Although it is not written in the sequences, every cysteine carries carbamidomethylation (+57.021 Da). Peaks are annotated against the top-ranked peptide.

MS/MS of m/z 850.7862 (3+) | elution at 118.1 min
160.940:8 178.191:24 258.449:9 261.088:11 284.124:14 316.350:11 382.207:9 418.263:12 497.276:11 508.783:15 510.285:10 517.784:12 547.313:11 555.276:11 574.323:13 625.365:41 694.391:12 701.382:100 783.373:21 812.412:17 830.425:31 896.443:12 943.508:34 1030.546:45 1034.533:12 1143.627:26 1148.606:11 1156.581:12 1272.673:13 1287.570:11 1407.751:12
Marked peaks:
261.09  internal ME
284.12  internal PAD
418.26  y4
508.78  b10-H2O²⁺
517.78  b10²⁺
555.28  internal PADSLA
574.32  b11²⁺
625.37  b6
701.38  y7
812.41  y8-H2O
830.43  y8
943.51  y9
1030.55  y10
1143.63  y11
1272.67  y12
Top candidate: KPSALQPPNTLMELSLEPADSLAK 90%
Formula: C112H188N28O37S
Source protein: Transmembrane protein 72 (TMEM72, A0PK05)
Species: Homo sapiens
Residues whose order the peaks leave open: K1-Q6, P7-T10, P18-D20, S21-K24

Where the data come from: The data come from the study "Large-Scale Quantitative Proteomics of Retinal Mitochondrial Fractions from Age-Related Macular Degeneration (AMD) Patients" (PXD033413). The sample derives from Homo sapiens. Experimental condition: material: retinal pigment epithelium, organelle-enriched fraction; clinical group: no AMD (Minnesota Grading System stage 1). Proteins were digested with trypsin. The spectra were recorded on Orbitrap Fusion Lumos.